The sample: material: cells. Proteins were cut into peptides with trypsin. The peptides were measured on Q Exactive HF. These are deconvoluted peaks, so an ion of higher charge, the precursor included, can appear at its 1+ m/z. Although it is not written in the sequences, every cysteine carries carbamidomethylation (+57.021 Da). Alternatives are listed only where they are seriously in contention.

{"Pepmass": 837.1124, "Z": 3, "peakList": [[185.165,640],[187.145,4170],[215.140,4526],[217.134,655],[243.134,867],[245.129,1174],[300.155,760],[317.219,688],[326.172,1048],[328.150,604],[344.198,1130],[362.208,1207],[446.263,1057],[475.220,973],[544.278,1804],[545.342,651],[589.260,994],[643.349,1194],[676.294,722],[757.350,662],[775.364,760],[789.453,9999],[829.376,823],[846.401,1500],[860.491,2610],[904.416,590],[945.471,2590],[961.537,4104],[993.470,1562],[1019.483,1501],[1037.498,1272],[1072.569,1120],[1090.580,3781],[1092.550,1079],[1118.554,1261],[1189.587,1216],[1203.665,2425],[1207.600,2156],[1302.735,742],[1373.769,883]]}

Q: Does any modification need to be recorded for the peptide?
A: Negative.

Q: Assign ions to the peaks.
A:
mz,ion
317.219,y3 +AVK
446.263,y4 +E
789.453,y7 +PFV
860.491,y8 +A
961.537,y9 +T
1090.580,y10 +E
1203.665,y11 +I
1302.735,y12 +V
1373.769,y13 +A
215.140,b2 +TL
362.208,b3 +F
1037.498,b9
1207.600,b11 +VA
1072.569,y10-H2O
344.198,b3-H2O
1019.483,b9-H2O
1118.554,b10-H2O
1189.587,b11-H2O
187.145,a2
217.134,internal-FP-CO
243.134,internal-IE
245.129,internal-FP
300.155,internal-VEA
328.150,internal-PTE
475.220,internal-FPTE
544.278,internal-PFVEA
589.260,internal-PTEFN
643.349,internal-PFVEAV
676.294,internal-PTEFNS

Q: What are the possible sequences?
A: TLFPTEFNSVAVIETAPFVEAVK (prob. 99%)

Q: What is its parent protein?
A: Beta sliding clamp (dnaN, A0ABY3Z4D5), residues 249 to 271.